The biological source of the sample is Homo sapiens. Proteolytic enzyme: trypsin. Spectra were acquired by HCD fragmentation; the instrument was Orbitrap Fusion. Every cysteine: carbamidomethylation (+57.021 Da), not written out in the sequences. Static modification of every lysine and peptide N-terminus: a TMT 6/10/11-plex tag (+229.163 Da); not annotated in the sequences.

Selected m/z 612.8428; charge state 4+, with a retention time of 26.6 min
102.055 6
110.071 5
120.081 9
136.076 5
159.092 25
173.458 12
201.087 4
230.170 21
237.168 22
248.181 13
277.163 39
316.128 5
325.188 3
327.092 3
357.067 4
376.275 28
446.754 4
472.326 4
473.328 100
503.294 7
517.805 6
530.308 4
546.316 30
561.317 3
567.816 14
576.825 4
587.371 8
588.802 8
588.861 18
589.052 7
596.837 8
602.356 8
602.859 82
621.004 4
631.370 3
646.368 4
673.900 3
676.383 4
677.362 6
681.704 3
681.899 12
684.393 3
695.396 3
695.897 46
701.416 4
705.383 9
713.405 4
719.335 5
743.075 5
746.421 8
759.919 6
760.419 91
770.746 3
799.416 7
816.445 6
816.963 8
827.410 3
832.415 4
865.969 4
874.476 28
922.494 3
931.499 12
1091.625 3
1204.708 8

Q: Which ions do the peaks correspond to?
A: y1 at 376.275, y2 at 473.328, y2 2+ at 237.168, y3 at 587.371, y4 at 701.416, y5 at 816.445, b5 2+ at 517.805, b6 at 1091.625, b6 2+ at 546.316, b7 at 1204.708, b7 2+ at 602.859, b8 2+ at 695.897, b9 2+ at 760.419, b10 2+ at 816.963, b11 2+ at 874.476, b12 2+ at 931.499, y4-NH3 at 684.393, y5-NH3 at 799.416, b11-NH3 2+ at 865.969, b12-H2O 2+ at 922.494, internal WE at 316.128, Imm-E at 102.055, Imm-F at 120.081, Imm-W at 159.092, whole tag at 230.170

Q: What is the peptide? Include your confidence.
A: KGFNEGLWEIDNNPK
Posterior probability: 0.99
Other candidates: -

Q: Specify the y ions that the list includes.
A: y1, y2, y3, y4 and y5.

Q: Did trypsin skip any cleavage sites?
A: The count is 1, after K1.